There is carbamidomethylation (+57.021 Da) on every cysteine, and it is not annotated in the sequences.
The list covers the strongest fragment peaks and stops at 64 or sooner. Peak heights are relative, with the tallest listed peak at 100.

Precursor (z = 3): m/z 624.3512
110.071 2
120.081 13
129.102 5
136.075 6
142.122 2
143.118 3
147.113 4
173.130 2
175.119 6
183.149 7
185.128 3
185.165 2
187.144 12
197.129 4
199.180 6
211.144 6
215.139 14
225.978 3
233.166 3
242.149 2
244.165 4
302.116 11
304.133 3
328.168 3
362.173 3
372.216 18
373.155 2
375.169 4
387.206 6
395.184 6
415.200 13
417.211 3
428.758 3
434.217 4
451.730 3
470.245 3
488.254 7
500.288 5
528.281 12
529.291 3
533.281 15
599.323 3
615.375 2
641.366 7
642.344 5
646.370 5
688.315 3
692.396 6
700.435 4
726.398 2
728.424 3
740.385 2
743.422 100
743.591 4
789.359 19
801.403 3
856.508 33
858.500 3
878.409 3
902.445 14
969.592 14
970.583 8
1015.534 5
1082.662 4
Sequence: ITMAAPGM[Oxidation]IILPIVMQR
Confidence: high
Formula: C83H147N21O21S3 | Calculated monoisotopic mass: 1870.0243 Da | Error: +4.0 ppm | Intensity explained: 73% | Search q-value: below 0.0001 | Protein match: Sidoreflexin (SFXN2, A0A8D2ZY11) | Location: 231-247 | Protein's organism: Scophthalmus maximus | Observed mass: 1870.032 Da
Peaks accounted for:
175.119	y1
434.217	y3
533.281	y4
646.370	y5
743.422	y6
372.216	y6 2+
856.508	y7
428.758	y7 2+
969.592	y8
1082.662	y9
692.396	y12 2+
215.139	b2
417.211	b4
488.254	b5
789.359	b8
902.445	b9
1015.534	b10
726.398	y6-NH3
197.129	b2-H2O
328.168	b3-H2O
470.245	b5-H2O
187.144	a2
183.149	int LP-CO
211.144	int LP
302.116	int PGM[Oxidation]
304.133	int TMA
373.155	int APGM[Oxidation]
375.169	int TMAA
415.200	int PGM[Oxidation]I
528.281	int PGM[Oxidation]II
641.366	int PGM[Oxidation]IIL

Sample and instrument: The sample was taken from Scophthalmus maximus. Recorded for this sample: material: liver lipid droplets; time: 48 hours post-injection; treatment: PBS injection (control). Digestion protease: trypsin. Recorded with HCD fragmentation (instrument: Q Exactive HF).